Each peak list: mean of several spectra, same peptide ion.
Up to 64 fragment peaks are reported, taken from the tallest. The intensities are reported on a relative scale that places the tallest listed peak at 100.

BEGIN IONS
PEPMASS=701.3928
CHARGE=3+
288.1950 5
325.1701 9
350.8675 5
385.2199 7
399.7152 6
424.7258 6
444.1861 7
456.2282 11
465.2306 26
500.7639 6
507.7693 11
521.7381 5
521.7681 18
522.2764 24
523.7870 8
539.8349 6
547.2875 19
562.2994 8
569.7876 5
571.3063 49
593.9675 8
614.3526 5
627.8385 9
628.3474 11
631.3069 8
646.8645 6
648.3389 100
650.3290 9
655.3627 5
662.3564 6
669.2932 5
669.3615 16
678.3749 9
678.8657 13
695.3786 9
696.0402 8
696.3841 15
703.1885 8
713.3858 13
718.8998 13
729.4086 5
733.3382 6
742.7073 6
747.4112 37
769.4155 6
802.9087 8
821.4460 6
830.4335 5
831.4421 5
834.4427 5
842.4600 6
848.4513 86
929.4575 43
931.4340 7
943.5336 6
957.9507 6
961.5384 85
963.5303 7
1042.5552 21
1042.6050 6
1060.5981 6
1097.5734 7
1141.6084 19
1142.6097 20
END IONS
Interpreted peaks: 288.1950: y2 +LR; 547.2875: y4 +QM; 648.3389: y5 +T; 747.4112: y6 +V; 848.4513: y7 +T; 424.7258: y7++; 961.5384: y8 +L; 1060.5981: y9 +V; 695.3786: y12++ +TDL; 385.2199: b3 +LRN[Deamidated]; 713.3858: b7; 929.4575: b9 +TD; 465.2306: b9++; 1042.5552: b10 +L; 521.7681: b10++; 1141.6084: b11 +V; 571.3063: b11++; 627.8385: b12++ +L; 678.3749: b13++ +T; 842.4600: b16++ +VTQ; 631.3069: y5-NH3; 729.4086: y6-H2O; 830.4335: y7-H2O; 831.4421: y7-NH3; 943.5336: y8-H2O; 1042.6050: y9-H2O; 522.2764: y9-NH3++; 456.2282: b9-H2O++; 562.2994: b11-H2O++; 669.3615: b13-H2O++; 718.8998: b14-H2O++; 769.4155: b15-H2O++; 628.3474: b12++ M+1; 678.8657: b13++ M+1; 1142.6097: b11 M+1
Ranking: {"LRN[Deamidated]GVTATDLVLTVTQMLR": 0.99}
Modified residues: deamidation on N3; Theoretical neutral mass: 2101.1565 Da

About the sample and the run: Species sampled: Zea mays. Fragmentation type: CID.